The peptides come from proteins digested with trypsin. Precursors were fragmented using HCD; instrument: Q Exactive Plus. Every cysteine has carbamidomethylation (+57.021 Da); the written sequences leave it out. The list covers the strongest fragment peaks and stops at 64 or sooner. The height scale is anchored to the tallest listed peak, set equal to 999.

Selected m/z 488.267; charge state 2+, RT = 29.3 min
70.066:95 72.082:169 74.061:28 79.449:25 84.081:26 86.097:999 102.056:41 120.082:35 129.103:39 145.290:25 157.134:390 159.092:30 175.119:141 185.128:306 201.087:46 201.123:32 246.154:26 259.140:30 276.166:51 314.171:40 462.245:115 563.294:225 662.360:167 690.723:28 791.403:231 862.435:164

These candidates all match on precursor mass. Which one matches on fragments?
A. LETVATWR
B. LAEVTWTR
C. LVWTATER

The answer is B, LAEVTWTR. Ion types: b and y; matched: 3 for A, 9 for B and 2 for C.

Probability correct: 0.99
Ion assignments: immonium V = 72.082, immonium T = 74.061, immonium L/I = 86.097, immonium E = 102.056, a2 = 157.134, immonium W = 159.092, y1 = 175.119, b2 = 185.128, int. AE = 201.087, int. VT = 201.123, y2-NH3 = 259.140, y2 = 276.166, b3 = 314.171, y3 = 462.245, y4 = 563.294, y5 = 662.360, y6 = 791.403, y7 = 862.435